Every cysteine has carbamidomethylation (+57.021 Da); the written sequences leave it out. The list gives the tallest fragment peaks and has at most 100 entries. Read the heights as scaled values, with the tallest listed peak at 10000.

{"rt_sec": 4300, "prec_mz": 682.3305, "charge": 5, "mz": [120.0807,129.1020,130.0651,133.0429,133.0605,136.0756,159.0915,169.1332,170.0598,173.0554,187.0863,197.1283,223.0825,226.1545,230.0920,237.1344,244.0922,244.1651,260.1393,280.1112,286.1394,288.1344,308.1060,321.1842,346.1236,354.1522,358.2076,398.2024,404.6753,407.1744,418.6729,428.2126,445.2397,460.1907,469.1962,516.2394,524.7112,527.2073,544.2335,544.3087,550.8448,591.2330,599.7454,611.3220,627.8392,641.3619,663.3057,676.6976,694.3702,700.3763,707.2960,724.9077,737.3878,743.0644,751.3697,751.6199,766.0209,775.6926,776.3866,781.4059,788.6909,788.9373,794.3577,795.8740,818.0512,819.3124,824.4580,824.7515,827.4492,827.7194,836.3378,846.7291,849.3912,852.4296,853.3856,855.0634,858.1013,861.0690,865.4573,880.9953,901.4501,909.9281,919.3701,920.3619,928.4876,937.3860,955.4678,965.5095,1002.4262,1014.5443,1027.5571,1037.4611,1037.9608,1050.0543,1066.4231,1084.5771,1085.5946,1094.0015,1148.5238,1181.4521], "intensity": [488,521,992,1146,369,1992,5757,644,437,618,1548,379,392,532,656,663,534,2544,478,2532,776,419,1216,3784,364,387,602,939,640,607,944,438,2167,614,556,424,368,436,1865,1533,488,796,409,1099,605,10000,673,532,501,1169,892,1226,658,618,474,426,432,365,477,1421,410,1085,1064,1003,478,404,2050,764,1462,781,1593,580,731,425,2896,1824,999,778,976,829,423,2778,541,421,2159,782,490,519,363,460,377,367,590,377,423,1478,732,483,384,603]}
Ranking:
- CFVHYETEDQAVETRHALHGVTWPVSNPK (99%)
Chemical formula: C151H223N43O46S
Monoisotopic mass: 3406.6153 Da
Precursor error: +0.2 ppm
Backbone bonds with an ion: 21 of 28
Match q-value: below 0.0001
Organism: Trichoplusia ni
Residues the ladder does not order: C1-F2, V12-A17, P28-K29
Assigned peaks: y2 +PK 244.17, y3 +N 358.21, y4 +S 445.24, y5 +V 544.31, y6 +P 641.36, y6^2+ 321.18, y8 +TW 928.49, y9 +V 1027.56, y10 +G 1084.58, y11^2+ +H 611.32, y18^2+ 1014.54, y18^3+ 676.70, y19^2+ +A 1050.05, y19^3+ 700.38, y20^3+ +Q 743.06, y21^3+ +D 781.41, y23^3+ +TE 858.10, y25^3+ +YE 955.47, b2 +CF 308.11, b3 +V 407.17, b4 +H 544.23, b5 +Y 707.30, b5^2+ 354.15, b6 +E 836.34, b6^2+ 418.67, b7 +T 937.39, b7^2+ 469.20, b8 +E 1066.42, b9 +D 1181.45, b9^2+ 591.23, b17^2+ 1037.46, b18^2+ +L 1094.00, b20^3+ +HG 794.36, b22^3+ +VT 861.07, y1-18 129.10, y2-18 226.15, y4-17 428.21, y13-18^2+ 694.37, b7-18 919.37, b7-18^2+ 460.19, b8-18^2+ 524.71, a1 133.04, a2 280.11, a4 516.24, int PV-28 169.13, int PV 197.13, int VH 237.13, int DQ 244.09, int TW-28 260.14, int TW 288.13, int TED 346.12, int PVSN 398.20, immonium F 120.08, immonium Y 136.08, immonium W 159.09, b17^2+ isotope 1037.96

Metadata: Sample from Trichoplusia ni. Sample conditions: strain: High Five cells; material: purified recombinant human UBR4/KCMF1/CALM1 complex with copurified insect proteins; extract: HisTrap affinity and size-exclusion purification. The sample was digested using trypsin. Setup: Orbitrap Exploris 480, HCD.